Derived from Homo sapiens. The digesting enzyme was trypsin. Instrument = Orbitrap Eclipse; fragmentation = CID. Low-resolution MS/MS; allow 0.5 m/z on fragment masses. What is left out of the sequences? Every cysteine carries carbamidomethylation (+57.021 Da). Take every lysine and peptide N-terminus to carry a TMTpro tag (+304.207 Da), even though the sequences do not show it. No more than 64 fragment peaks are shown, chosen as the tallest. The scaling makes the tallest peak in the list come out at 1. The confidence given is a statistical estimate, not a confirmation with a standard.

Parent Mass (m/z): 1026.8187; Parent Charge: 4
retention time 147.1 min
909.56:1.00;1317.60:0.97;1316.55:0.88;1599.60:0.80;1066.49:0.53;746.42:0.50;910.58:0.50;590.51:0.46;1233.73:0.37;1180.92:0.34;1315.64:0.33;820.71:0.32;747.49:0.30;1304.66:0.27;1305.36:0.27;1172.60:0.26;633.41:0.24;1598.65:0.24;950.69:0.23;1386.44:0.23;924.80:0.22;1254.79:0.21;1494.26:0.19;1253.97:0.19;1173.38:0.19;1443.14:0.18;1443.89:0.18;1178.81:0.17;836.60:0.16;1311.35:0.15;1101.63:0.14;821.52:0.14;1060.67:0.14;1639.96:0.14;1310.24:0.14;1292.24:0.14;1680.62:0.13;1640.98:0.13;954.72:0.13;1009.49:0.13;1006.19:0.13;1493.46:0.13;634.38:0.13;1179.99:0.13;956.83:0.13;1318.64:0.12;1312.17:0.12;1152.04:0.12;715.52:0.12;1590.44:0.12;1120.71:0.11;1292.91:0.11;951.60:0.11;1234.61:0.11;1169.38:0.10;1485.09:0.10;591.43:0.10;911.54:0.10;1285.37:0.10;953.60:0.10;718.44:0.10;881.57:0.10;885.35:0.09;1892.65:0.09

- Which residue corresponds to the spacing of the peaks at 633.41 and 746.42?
  With a residue mass of 113.08, leucine or isoleucine (L/I) matches the gap of 113.01.

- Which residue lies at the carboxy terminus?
  Arginine, i.e. R.

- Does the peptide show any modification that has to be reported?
  No modifications to list.

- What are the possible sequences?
  TINLYPLTNYTFGTKEPLYEKDSSVAAR
Estimated confidence: very high

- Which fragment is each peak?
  [(590.51, "y6"), (591.43, "y6 13C"), (633.41, "b3"), (634.38, "b3 13C"), (715.52, "y10^2"), (746.42, "b4"), (747.49, "b4 13C"), (820.71, "y12^2"), (881.57, "a5"), (909.56, "b5"), (910.58, "b5 13C"), (1120.71, "y8-NH3 or y24^3"), (1152.04, "y15^2 or y25-H2O^3"), (1172.60, "b22^3"), (1253.97, "y17^2"), (1304.66, "y18^2"), (1443.14, "y20^2"), (1493.46, "y21^2"), (1598.65, "y23^2 or b11"), (1639.96, "y12"), (1640.98, "y12 13C")]